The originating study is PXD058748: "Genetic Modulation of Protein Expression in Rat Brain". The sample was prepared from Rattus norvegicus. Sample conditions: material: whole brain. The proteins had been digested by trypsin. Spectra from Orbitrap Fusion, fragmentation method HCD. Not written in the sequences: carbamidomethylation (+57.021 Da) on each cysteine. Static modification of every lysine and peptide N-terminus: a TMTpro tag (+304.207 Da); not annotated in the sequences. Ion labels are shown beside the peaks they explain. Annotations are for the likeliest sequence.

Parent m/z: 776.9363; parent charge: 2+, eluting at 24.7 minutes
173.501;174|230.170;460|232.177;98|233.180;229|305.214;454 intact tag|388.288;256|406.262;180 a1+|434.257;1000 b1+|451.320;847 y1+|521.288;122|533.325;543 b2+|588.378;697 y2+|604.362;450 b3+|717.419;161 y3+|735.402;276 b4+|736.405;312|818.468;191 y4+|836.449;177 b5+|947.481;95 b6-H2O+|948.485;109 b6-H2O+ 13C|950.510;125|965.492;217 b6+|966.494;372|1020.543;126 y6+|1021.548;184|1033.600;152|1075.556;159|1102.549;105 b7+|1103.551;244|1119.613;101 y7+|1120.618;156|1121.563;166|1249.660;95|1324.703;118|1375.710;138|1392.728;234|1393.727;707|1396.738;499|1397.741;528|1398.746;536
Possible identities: {"EVAMTEHK": "almost certain"}
Modified residues: only the fixed ones
Molecular formula: C55[13C]14H115N13[15N]4O20S
Mass error: +0.3 ppm
Share of listed intensity explained: 49%
Bond coverage: 7 of 7
Species: Rattus norvegicus
Measured neutral mass: 1551.858 Da
Residues the ladder does not order: none